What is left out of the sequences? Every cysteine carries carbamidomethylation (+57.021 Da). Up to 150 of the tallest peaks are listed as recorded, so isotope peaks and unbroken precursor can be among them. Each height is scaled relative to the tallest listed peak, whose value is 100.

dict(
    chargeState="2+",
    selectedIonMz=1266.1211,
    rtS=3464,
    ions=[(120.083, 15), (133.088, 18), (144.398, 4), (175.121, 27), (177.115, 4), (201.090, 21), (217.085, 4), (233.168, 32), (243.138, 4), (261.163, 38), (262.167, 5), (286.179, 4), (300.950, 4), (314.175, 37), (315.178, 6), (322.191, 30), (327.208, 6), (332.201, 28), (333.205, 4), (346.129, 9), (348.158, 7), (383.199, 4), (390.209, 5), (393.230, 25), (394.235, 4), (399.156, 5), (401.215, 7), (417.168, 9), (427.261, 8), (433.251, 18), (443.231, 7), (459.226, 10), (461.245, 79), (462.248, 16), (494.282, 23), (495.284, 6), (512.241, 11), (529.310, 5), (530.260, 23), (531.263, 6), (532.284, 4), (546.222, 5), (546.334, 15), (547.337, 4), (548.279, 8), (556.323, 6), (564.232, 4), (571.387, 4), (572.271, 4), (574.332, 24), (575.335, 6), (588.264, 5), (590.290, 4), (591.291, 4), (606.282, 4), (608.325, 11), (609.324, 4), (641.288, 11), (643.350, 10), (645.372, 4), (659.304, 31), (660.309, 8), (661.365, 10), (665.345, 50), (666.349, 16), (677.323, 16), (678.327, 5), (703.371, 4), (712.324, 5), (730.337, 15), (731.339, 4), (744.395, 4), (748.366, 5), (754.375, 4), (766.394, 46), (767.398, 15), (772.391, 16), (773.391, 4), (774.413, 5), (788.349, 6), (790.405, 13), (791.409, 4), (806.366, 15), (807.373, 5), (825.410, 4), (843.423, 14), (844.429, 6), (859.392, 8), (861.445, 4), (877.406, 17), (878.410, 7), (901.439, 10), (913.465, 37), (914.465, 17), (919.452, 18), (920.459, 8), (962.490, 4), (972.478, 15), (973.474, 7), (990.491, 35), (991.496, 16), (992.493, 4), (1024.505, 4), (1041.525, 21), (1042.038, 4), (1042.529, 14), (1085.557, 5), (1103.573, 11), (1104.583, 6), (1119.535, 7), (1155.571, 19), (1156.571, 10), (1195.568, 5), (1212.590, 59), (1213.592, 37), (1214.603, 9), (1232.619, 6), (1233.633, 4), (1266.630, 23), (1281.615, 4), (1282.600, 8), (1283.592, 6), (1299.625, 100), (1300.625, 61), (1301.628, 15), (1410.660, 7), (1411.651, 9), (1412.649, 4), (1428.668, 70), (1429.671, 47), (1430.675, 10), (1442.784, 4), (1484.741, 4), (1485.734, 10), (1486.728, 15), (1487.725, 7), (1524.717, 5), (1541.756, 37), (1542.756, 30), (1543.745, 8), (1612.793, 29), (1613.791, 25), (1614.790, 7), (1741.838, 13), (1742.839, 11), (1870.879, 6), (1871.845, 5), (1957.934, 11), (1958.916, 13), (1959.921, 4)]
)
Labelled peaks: y1 (175.121) | y2 (322.191) | y3 (393.230) | y4 (494.282) | y5 (608.325) | y6 (665.345) | y7 (766.394) | y8 (913.465) | y9 (1041.525) | y10 (1155.571) | y11 (1212.590) | y12 (1299.625) | y13 (1428.668) | y14 (1541.756) | y15 (1612.793) | y16 (1741.838) | y17 (1870.879) | b2 (261.163) | b3 (332.201) | b4 (461.245) | b5 (574.332) | b6 (661.365) | b7 (790.405) | b8 (919.452) | b9 (990.491) | b10 (1103.573) | b11 (1232.619) | y5-17 (591.291) | y9-17 (1024.505) | y11-17 (1195.568) | y12-18 (1281.615) | y12-17 (1282.600) | y13-18 (1410.660) | y13-17 (1411.651) | y14-17 (1524.717) | b4-18 (443.231) | b5-18 (556.323) | b6-18 (643.350) | b7-18 (772.391) | b8-18 (901.439) | b9-18 (972.478) | b10-18 (1085.557) | a2 (233.168) | a4 (433.251) | a5 (546.334) | a9 (962.490) | internal AE (201.090) | internal SE (217.085) | internal EI (243.138) | internal IAE (314.175) | internal SEE (346.129) | internal SEEA (417.168) | internal IAEI (427.261) | F immonium (120.083) | b2 isotope (262.167) | internal IAE isotope (315.178) | b3 isotope (333.205) | y3 isotope (394.235) | b4 isotope (462.248) | y4 isotope (495.284) | a5 isotope (547.337) | b5 isotope (575.335) | y5 isotope (609.324) | y6 isotope (666.349) | y7 isotope (767.398) | b7-18 isotope (773.391) | b7 isotope (791.409) | y8 isotope (914.465) | b8 isotope (920.459) | b9-18 isotope (973.474) | b9 isotope (991.496) | b9 2nd isotope (992.493) | y9 isotope (1042.529) | b10 isotope (1104.583) | y10 isotope (1156.571) | y11 isotope (1213.592) | y11 2nd isotope (1214.603) | b11 isotope (1233.633) | y12 isotope (1300.625) | y12 2nd isotope (1301.628) | y13-17 isotope (1412.649) | y13 isotope (1429.671) | y13 2nd isotope (1430.675) | y14 isotope (1542.756) | y15 isotope (1613.791) | y15 2nd isotope (1614.790) | y16 isotope (1742.839)
Assignment: FIAEISEEALESGNQFTGNTAFR
How sure: almost certain, 99%
Theoretical neutral mass: 2530.1976 Da | Explained intensity: 76% | Backbone bonds with an ion: 21 of 22 | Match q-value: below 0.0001 | Source protein: ATP-dependent DNA helicase (pcrA, A0A7Z8D0C1) | Organism: Carnobacterium divergens | Measured neutral mass: 2530.228 Da

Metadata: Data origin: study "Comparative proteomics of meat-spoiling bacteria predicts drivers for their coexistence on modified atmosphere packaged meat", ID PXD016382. Experimental condition: material: bacterial cells; medium: meat simulation medium; time: exponential growth phase. Peptides were produced with trypsin as the protease. Acquisition: HCD on Q Exactive HF-X.